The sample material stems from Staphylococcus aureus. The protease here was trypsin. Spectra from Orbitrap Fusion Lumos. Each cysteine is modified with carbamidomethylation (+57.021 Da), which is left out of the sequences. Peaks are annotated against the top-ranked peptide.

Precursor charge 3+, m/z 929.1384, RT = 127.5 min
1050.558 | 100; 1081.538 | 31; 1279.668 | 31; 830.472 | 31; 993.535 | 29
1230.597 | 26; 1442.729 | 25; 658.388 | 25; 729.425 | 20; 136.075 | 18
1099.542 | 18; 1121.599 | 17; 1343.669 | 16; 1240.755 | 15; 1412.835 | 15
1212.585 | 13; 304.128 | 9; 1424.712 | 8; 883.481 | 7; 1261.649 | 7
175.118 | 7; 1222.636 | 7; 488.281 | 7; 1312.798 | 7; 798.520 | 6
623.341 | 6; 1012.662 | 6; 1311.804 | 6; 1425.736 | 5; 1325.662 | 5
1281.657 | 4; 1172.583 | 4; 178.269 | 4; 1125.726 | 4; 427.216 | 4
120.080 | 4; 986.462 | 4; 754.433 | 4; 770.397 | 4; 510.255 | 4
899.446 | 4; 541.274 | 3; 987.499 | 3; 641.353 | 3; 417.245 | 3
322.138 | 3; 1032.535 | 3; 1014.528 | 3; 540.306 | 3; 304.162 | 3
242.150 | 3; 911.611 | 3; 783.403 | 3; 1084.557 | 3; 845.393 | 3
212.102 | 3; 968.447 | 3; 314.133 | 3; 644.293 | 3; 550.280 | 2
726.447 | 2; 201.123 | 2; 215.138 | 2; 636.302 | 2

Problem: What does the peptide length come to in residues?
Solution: 26 amino acid residues.

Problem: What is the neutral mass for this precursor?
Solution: With 1.00728 as the proton mass, (m/z − 1.00728) × 3 = 2784.393 Da.

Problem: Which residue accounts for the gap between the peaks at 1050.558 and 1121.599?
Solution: The gap comes to 71.041. The residue that fits is alanine (A), residue mass 71.037.

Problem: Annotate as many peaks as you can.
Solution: {"136.075": "immonium Y", "175.118": "y1", "215.138": "int TL", "242.150": "int AGL", "304.128": "int YGT-H2O", "304.162": "y2", "314.133": "int PDT", "322.138": "int YGT", "417.245": "y3", "427.216": "b4", "488.281": "y4", "540.306": "b5", "623.341": "b6-H2O", "641.353": "b6", "658.388": "y6", "729.425": "y7", "754.433": "b7", "830.472": "y8", "883.481": "b8", "993.535": "y9", "1032.535": "y10-H2O", "1050.558": "y10", "1081.538": "b10-H2O", "1099.542": "b10", "1121.599": "y11", "1212.585": "b11-H2O", "1222.636": "y12", "1230.597": "b11", "1261.649": "y13-H2O", "1279.668": "y13", "1325.662": "b12-H2O", "1343.669": "b12", "1424.712": "y14-H2O", "1442.729": "y14"}

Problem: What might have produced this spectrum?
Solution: LPDTLTLEESMIYGTAGYTAGLAIER (confidence 99%)

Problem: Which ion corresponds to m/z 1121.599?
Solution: The peak at m/z 1121.599 comes from y11, that is, the last 11 residues (AGYTAGLAIER), charge 1+.

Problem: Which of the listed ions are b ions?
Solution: b4, b5, b6, b7, b8, b10, b11 and b12.

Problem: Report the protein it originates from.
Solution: Quinone oxidoreductase (AS572_09500, A0AAP8CPF2), residues 131 to 156 (not unique: other genes encoding it, 9).